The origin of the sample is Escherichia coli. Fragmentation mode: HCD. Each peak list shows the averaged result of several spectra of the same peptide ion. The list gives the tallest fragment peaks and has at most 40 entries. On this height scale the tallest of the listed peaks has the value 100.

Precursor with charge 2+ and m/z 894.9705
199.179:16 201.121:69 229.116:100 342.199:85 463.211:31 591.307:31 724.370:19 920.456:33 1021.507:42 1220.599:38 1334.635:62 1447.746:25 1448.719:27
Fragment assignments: 463.211 y5; 591.307 y6 +K; 920.456 y9 +TEV; 1021.507 y10 +T; 1220.599 y12 +AQ; 1334.635 y13 +N; 1447.746 y14 +L; 724.370 y14²⁺; 229.116 b2 +DI; 342.199 b3 +I; 201.121 a2
Candidate: DIILNAQTTEVKGDGSK, near certain, 99%
PTMs: none
Formula: C75H129N21O29
Bonds covered: 8 of 16
Protein match: Alkyl hydroperoxide reductase subunit F (ahpF, P35340)